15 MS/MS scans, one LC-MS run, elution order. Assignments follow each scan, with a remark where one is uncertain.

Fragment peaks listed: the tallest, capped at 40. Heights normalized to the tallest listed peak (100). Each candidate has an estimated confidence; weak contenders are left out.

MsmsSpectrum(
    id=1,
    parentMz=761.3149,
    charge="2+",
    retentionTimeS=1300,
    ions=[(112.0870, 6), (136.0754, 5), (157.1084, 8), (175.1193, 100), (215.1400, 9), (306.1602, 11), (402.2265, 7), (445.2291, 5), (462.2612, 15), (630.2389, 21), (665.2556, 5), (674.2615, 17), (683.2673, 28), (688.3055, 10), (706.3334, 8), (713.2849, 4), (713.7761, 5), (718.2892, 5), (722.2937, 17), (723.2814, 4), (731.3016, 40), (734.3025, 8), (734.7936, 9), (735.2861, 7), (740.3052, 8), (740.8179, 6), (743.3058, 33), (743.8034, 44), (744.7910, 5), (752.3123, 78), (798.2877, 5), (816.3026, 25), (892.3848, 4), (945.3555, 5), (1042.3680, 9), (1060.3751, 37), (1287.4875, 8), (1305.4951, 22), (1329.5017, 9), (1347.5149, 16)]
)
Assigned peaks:
- 175.1193: y1
- 462.2612: y3
- 706.3334: y5
- 630.2389: b5
- 816.3026: b7
- 1060.3751: b9
- 1347.5149: b11
- 674.2615: b11^2
- 157.1084: y1-H2O
- 683.2673: b6-H2O
- 798.2877: b7-H2O
- 1042.3680: b9-H2O
- 1329.5017: b11-H2O
- 665.2556: b11-H2O^2
- 215.1400: a2
- 752.3123: parent-H2O^2
- 112.0870: immonium R-NH3
- 136.0754: immonium Y
Rank 1: EIYSDADEDMRR and a sodium ion in place of a proton (+21.982 Da), position not fixed by the fragments
P(correct): 40%
Competing matches: something unlisted, 60%
Neutral mass: 1520.615 Da

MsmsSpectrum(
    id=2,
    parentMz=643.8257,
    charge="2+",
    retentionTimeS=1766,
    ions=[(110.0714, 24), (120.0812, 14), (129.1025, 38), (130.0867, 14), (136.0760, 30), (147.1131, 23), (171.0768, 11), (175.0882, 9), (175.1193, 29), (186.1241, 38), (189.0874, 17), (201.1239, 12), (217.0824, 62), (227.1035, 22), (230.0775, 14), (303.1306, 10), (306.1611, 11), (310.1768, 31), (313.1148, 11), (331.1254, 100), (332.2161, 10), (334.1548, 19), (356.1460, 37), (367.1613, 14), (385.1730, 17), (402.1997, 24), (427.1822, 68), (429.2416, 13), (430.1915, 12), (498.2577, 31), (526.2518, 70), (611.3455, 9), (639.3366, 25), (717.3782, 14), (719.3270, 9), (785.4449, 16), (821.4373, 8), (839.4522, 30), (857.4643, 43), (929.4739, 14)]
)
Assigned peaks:
- 175.1193: y1
- 719.3270: y7
- 929.4739: y9
Rank 1: LGGEPLDGDSVAR at M+1
P(correct): 60%
Competing matches: something unlisted, 40%
Neutral mass: 1285.637 Da (M+1 peak)

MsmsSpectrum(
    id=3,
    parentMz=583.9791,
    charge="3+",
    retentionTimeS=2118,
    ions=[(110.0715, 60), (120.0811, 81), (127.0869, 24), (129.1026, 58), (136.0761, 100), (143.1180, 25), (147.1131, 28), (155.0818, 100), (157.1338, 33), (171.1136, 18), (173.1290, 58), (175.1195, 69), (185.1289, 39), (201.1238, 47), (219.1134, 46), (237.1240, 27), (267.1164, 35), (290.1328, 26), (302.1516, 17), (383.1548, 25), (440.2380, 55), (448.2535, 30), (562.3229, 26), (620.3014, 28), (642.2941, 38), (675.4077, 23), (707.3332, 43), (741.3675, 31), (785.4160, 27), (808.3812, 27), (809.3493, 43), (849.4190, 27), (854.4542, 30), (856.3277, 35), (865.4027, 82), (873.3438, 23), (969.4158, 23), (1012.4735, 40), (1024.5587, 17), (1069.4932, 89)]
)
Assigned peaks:
- 175.1195: y1
- 440.2380: y4
- 642.2941: y6
- 741.3675: y7
- 854.4542: y8
- 1024.5587: y10
- 185.1289: b2
- 157.1338: a2
- 110.0715: immonium H
Rank 1: LAVENGAAGIIVSN(+0.98)HGAR
P(correct): 90%
Mods: deamidation on N14
Intensity explained: 23%
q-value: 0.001
Neutral mass: 1748.915 Da
Order not shown by the fragments: L1-A2, V3-A8, G9-I10, S13-N14, H15-A17

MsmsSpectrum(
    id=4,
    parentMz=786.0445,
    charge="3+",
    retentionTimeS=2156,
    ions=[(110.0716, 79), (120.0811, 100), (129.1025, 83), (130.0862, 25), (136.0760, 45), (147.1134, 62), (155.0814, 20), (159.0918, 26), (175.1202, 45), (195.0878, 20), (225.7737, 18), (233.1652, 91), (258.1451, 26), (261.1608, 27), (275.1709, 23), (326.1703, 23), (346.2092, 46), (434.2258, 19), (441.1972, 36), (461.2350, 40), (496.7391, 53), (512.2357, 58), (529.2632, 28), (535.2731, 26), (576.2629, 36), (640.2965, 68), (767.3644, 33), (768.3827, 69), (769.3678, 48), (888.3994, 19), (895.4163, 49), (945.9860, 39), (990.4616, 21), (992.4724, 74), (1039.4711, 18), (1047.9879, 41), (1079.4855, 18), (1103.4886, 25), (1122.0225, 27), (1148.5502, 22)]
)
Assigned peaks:
- 147.1134: y1
- 434.2258: y4
- 535.2731: y5
- 767.3644: y7
- 895.4163: y9
- 992.4724: y10
- 496.7391: y10^2
- 1079.4855: y11
- 990.4616: y19^2
- 1047.9879: y20^2
- 261.1608: b2
- 1148.5502: b10
- 129.1025: y1-H2O
- 130.0862: y1-NH3
- 258.1451: y2-H2O
- 1039.4711: y20-NH3^2
- 233.1652: a2
- 155.0814: internal PG
- 120.0811: immonium F
Rank 1: IFDTTLRDGEQSPGATMTSAEK at M+1
P(correct): 90%
Mods: none
Intensity explained: 50%
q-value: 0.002
Neutral mass: 2355.112 Da (M+1 peak)
Order not shown by the fragments: I1-F2, T4-E10, G14-A15, T16-M17, S19-E21

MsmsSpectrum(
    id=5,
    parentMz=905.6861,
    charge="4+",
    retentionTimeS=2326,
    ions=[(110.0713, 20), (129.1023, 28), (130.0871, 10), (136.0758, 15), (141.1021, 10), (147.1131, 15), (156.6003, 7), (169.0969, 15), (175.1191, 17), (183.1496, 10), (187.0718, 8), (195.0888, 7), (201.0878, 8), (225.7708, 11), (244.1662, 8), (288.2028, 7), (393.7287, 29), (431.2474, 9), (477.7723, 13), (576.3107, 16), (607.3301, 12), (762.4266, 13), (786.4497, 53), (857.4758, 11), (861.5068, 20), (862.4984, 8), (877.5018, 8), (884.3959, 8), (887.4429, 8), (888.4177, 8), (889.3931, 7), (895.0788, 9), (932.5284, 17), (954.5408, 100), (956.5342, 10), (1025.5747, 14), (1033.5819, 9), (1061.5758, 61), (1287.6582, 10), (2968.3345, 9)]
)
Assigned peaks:
- 175.1191: y1
- 576.3107: y5
- 786.4497: y7
- 393.7287: y7^2
- 857.4758: y8
- 954.5408: y9
- 477.7723: y9^2
- 1025.5747: y10
- 762.4266: b7
- 861.5068: b8
- 431.2474: b8^2
- 932.5284: b9
- 1061.5758: b10
- 1287.6582: b12
- 1033.5819: a10
- 141.1021: internal AP-CO
- 169.0969: internal AP
- 187.0718: internal EG
- 201.0878: internal AE
Rank 1: RPPNPTVVAEPEGTTNGTTNGDDSGEAPAPLTTAQR at M+1
P(correct): 40%
Competing matches: RPPNPTVVAEPEGTTN(+0.98)GTTNGDDSGEAPAPLTTAQR, 25%; RPPNPTVVAEPEGTTNGTTN(+0.98)GDDSGEAPAPLTTAQR, 25%
Deamidation and a 13C precursor both add about 1 Da.
Neutral mass: 3618.715 Da (M+1 peak)

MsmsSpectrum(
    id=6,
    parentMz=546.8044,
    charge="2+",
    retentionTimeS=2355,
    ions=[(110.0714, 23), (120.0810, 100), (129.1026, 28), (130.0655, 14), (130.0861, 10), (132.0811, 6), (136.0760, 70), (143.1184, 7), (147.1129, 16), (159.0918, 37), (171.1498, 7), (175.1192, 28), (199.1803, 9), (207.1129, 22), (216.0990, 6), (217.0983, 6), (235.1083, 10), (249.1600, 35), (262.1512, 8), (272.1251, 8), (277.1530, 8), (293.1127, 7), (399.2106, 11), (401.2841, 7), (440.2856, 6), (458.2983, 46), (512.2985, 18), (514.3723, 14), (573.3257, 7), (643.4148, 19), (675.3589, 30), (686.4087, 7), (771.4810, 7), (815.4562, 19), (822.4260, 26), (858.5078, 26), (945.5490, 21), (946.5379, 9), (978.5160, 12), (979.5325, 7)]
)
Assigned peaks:
- 147.1129: y1
- 458.2983: y4
- 573.3257: y5
- 686.4087: y6
- 815.4562: y7
- 978.5160: y8
- 277.1530: b2
- 129.1026: y1-H2O
- 130.0861: y1-NH3
- 440.2856: y4-H2O
- 249.1600: a2
- 136.0760: immonium Y
Rank 1: IYEIDPTLK at M+1
P(correct): 99%
Mods: none
Intensity explained: 35%
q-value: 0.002
Neutral mass: 1091.594 Da (M+1 peak)
Order not shown by the fragments: P6-L8

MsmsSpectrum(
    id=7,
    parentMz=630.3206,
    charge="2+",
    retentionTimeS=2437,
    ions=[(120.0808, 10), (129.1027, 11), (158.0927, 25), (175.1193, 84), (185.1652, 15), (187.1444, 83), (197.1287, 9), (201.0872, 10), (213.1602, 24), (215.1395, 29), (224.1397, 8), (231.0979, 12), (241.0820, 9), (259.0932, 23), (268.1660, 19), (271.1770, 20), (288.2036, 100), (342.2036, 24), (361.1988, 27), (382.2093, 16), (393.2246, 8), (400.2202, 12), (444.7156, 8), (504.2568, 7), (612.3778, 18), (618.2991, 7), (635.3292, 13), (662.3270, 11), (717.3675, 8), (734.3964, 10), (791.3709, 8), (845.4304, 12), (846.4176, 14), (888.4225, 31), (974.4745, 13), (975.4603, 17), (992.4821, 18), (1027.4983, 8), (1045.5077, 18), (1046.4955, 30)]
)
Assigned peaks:
- 175.1193: y1
- 393.2246: y3
- 635.3292: y5
- 734.3964: y6
- 845.4304: y7
- 974.4745: y8
- 1045.5077: y9
- 215.1395: b2
- 158.0927: y1-NH3
- 504.2568: y4-NH3
- 618.2991: y5-NH3
- 717.3675: y6-NH3
- 1027.4983: y9-H2O
- 197.1287: b2-H2O
- 268.1660: b3-H2O
- 187.1444: a2
- 201.0872: internal AE
- 241.0820: internal EE(-18.01)
- 120.0808: immonium F
Rank 1: TLAEE(-18.01)VNQAFR
P(correct): 80%
Competing matches: something unlisted, 20%
Neutral mass: 1258.627 Da

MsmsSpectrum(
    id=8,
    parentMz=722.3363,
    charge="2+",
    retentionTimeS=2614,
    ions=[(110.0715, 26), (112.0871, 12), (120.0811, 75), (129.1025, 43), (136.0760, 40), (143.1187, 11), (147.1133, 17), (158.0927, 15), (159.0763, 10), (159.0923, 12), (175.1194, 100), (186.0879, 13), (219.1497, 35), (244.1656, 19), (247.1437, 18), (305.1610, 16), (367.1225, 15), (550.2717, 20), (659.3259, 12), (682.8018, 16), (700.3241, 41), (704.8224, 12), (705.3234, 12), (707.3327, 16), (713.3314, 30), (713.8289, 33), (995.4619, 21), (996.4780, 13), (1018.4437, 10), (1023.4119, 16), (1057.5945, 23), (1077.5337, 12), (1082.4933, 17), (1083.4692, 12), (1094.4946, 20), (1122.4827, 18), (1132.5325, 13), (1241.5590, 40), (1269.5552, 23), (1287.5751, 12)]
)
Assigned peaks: none made
Rank 1: no confident match
Neutral mass: 1442.658 Da

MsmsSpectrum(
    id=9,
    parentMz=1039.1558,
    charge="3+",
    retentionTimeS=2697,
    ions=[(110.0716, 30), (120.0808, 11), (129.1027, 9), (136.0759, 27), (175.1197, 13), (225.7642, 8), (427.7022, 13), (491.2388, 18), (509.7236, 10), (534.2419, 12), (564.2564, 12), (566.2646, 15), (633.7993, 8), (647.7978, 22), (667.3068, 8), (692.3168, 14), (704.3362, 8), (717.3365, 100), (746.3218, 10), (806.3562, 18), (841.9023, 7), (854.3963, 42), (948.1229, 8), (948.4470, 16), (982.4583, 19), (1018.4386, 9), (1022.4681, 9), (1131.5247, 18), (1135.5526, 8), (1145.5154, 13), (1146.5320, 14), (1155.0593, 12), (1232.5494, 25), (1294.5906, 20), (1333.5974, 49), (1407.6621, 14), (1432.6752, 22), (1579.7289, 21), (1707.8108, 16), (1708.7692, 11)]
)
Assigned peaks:
- 175.1197: y1
- 491.2388: y4
- 717.3365: y6
- 854.3963: y7
- 427.7022: y7^2
- 982.4583: y8
- 1145.5154: y9
- 1232.5494: y10
- 1333.5974: y11
- 667.3068: y11^2
- 1432.6752: y12
- 1579.7289: y13
- 1707.8108: y14
- 1155.0593: y19^2
- 948.1229: y24^3
- 564.2564: b6
- 692.3168: b7
- 806.3562: b8
- 1018.4386: b10
- 509.7236: b10^2
- 1131.5247: b11
- 566.2646: b11^2
- 1294.5906: b12
- 647.7978: b12^2
- 1407.6621: b13
- 704.3362: b13^2
- 841.9023: b15^2
- 1146.5320: y19-NH3^2
- 534.2419: internal PGHQN
- 110.0716: immonium H
- 120.0808: immonium F
- 136.0759: immonium Y
Rank 1: SGQPGHQNPDLYIQFVTSYQHPEGQMR at M+1
P(correct): 99%
Mods: none
Intensity explained: 89%
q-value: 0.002
Neutral mass: 3114.446 Da (M+1 peak)
Order not shown by the fragments: S1-Q3, P4-H6, P9-D10, P22-E23, G24-M26

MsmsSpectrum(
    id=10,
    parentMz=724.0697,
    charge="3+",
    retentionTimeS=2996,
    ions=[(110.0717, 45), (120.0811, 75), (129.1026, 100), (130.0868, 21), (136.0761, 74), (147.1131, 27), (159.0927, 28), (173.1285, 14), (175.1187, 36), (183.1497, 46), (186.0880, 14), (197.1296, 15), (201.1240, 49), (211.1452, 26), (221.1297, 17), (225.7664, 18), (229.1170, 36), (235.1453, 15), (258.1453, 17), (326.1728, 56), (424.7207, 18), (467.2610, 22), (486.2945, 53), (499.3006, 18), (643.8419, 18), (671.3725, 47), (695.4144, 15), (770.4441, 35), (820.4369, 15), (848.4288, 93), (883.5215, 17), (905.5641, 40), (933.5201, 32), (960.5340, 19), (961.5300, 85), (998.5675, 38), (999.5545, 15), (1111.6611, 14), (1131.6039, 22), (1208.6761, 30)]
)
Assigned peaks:
- 147.1131: y1
- 486.2945: y4
- 671.3725: y6
- 770.4441: y7
- 883.5215: y8
- 499.3006: b4
- 848.4288: b7
- 424.7207: b7^2
- 643.8419: b11^2
- 129.1026: y1-H2O
- 130.0868: y1-NH3
- 258.1453: y2-H2O
- 820.4369: a7
- 326.1728: internal PLD
- 136.0761: immonium Y
Rank 1: RKVDGYEIPLDIVGQPLEK at M+1
P(correct): 99%
Mods: none
Intensity explained: 44%
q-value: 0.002
Neutral mass: 2169.187 Da (M+1 peak)
Order not shown by the fragments: R1-D4, G5-E7, I8-D11, G14-Q15, P16-E18

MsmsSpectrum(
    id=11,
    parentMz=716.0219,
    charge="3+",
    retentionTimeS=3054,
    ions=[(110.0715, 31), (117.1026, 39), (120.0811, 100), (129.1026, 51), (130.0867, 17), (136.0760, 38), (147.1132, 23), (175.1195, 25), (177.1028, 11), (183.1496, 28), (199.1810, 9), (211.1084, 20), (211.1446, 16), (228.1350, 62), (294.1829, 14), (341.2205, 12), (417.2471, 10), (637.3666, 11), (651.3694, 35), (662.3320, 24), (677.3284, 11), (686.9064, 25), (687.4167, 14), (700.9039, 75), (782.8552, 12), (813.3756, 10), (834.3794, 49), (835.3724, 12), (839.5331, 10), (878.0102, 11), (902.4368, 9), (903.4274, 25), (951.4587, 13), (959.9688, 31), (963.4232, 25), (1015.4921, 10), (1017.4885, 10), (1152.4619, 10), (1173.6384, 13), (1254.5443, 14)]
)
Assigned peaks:
- 147.1132: y1
- 294.1829: y2
- 902.4368: y7
- 1152.4619: y9
- 903.4274: y15^2
- 959.9688: y16^2
- 228.1350: b2
- 341.2205: b3
- 129.1026: y1-H2O
- 130.0867: y1-NH3
- 951.4587: y16-NH3^2
- 1015.4921: y17-NH3^2
- 211.1084: b2-NH3
- 110.0715: immonium H
- 120.0811: immonium F
Rank 1: VQLLEIAQVPDEHVNEFK + a calcium ion in place of two protons (+37.947 Da) (site open)
P(correct): 40%
Competing matches: something unlisted, 60%
Neutral mass: 2145.044 Da

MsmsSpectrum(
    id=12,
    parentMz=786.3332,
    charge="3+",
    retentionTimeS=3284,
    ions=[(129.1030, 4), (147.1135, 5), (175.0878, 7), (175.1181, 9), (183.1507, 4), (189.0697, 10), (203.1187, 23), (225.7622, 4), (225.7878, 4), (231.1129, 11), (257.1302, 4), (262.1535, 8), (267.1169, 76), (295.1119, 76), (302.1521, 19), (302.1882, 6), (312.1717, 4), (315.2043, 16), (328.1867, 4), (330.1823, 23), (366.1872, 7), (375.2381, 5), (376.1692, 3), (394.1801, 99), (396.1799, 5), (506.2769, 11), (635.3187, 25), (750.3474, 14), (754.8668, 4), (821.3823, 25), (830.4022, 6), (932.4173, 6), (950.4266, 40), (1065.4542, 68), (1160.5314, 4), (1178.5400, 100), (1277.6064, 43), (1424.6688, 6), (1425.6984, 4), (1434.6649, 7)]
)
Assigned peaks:
- 175.1181: y1
- 262.1535: y2
- 375.2381: y3
- 506.2769: y4
- 635.3187: y5
- 821.3823: y7
- 950.4266: y8
- 932.4173: y8-H2O
Rank 1: TETNSVASNGM(+15.99)NNAEGEQ(+0.98)MISR
P(correct): 90%
Mods: oxidation on M11 and deamidation on Q18
Intensity explained: 16%
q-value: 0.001
Neutral mass: 2355.978 Da
Order not shown by the fragments: T1-A14, G16-E17

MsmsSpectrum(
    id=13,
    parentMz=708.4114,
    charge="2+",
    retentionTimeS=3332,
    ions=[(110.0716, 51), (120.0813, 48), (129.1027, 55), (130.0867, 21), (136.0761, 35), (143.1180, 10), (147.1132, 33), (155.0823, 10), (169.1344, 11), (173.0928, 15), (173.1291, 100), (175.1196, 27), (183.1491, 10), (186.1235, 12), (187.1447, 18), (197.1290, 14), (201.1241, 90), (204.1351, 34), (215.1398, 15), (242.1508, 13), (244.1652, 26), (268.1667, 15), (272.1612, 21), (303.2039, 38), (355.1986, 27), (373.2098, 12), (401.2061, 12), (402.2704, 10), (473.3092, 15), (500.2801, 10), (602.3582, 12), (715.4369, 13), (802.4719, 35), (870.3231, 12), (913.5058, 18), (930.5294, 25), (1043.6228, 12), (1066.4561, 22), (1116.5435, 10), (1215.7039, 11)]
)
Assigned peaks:
- 147.1132: y1
- 204.1351: y2
- 303.2039: y3
- 402.2704: y4
- 473.3092: y5
- 602.3582: y6
- 715.4369: y7
- 802.4719: y8
- 930.5294: y9
- 1043.6228: y10
- 1215.7039: y12
- 201.1241: b2
- 272.1612: b3
- 373.2098: b4
- 129.1027: y1-H2O
- 130.0867: y1-NH3
- 186.1235: y2-H2O
- 913.5058: y9-NH3
- 355.1986: b4-H2O
- 173.1291: a2
- 244.1652: a3
- 155.0823: internal AT-H2O
- 173.0928: internal AT
- 187.1447: internal TL-CO
- 197.1290: internal TL-H2O
- 215.1398: internal TL
- 242.1508: internal LQ
- 401.2061: internal SLEA
Rank 1: SLATLQSLEAVVGK
P(correct): 99%
Mods: none
Intensity explained: 73%
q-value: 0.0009
Neutral mass: 1414.808 Da
Order not shown by the fragments: S1-L2

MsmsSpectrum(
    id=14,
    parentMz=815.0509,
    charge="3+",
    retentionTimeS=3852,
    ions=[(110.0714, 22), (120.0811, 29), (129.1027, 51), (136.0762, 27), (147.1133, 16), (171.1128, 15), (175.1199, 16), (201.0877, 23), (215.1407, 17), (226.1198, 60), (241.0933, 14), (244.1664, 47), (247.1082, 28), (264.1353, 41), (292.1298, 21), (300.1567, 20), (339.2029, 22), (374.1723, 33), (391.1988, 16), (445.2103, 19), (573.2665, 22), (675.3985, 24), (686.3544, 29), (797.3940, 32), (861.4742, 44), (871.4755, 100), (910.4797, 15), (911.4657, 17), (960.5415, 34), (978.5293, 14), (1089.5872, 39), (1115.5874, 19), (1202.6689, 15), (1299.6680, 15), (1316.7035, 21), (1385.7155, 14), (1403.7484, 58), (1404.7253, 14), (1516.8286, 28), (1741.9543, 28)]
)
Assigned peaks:
- 175.1199: y1
- 797.3940: y6
- 910.4797: y7
- 1299.6680: y10
- 241.0933: b4-H2O
- 110.0714: immonium H
- 120.0811: immonium F
Rank 1: GGGSVGEEGVEDAFELLHEINER
P(correct): 60%
Competing matches: something unlisted, 40%
Neutral mass: 2442.131 Da

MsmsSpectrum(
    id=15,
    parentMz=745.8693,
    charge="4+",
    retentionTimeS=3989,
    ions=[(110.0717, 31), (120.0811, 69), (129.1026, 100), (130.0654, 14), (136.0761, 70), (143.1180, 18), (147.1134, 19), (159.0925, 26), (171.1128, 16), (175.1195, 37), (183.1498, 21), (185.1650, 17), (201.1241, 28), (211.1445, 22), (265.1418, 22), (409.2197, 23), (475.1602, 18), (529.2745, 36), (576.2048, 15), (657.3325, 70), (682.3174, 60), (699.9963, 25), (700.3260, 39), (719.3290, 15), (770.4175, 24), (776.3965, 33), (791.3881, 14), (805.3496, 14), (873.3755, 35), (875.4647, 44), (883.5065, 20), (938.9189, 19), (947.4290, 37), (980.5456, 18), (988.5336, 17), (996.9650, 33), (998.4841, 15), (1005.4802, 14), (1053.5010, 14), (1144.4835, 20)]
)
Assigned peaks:
- 175.1195: y1
- 529.2745: y5
- 265.1418: y5^2
- 657.3325: y7
- 770.4175: y8
- 883.5065: y9
- 805.3496: y15^2
- 947.4290: y18^2
- 996.9650: y19^2
- 1053.5010: y20^2
- 776.3965: b7
- 875.4647: b8
- 791.3881: b15^2
- 938.9189: y18-NH3^2
- 143.1180: internal IG-CO
- 171.1128: internal IG
- 136.0761: immonium Y
- 159.0925: immonium W
Rank 1: KLQDAGYVIVGNIGDQWSDLLGAPEGAR, carrying a potassium ion in place of a proton (+37.956 Da) at an undetermined site
P(correct): 20%
Competing matches: KLQDAGYVIVGNIGDQWSDILGAPEGAR, carrying a potassium ion in place of a proton (+37.956 Da) at an undetermined site, 20%; something unlisted, 60%
Mass alone cannot separate the I and L versions.
Neutral mass: 2979.448 Da

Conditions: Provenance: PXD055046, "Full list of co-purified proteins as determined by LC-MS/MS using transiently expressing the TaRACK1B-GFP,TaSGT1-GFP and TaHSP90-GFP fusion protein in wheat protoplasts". The sample was prepared from Triticum aestivum. Sample details: material: protoplasts; genotype: transient expression of TaSGT1-GFP; treatment: bait TaSGT1-GFP; time: 16 h after transfection; extract: immunoprecipitation eluate. The protein sample was treated with trypsin for digestion. Fragmentation mode: HCD.